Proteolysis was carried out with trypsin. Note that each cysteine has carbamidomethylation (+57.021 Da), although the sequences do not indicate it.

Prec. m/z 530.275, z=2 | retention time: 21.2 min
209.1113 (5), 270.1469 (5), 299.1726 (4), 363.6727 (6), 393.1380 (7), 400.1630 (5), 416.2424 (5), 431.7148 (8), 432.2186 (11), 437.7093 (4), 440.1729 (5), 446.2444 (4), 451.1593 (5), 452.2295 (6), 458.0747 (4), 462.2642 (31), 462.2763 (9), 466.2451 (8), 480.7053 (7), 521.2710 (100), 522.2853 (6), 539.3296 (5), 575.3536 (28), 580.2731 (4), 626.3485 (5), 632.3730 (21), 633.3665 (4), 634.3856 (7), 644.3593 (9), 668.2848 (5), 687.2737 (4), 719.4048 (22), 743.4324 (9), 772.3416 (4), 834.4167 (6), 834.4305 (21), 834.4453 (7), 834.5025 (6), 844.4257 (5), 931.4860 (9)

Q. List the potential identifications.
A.
1. QPDSGISSIR [secure, 99%]

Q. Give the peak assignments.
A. y4 = 462.2642; y5 = 575.3536; y6 = 632.3730; y7 = 719.4048; y8 = 834.4305; y9 = 931.4860; y9^2 = 466.2451; b8 = 772.3416; b6-18 = 580.2731; b7-17 = 668.2848; parent-18^2 = 521.2710

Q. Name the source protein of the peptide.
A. Dolichyl-diphosphooligosaccharide--protein glycosyltransferase subunit 1 (RPN1, P04843), residues 269 to 278.

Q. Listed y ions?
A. y4, y5, y6, y7, y8 and y9.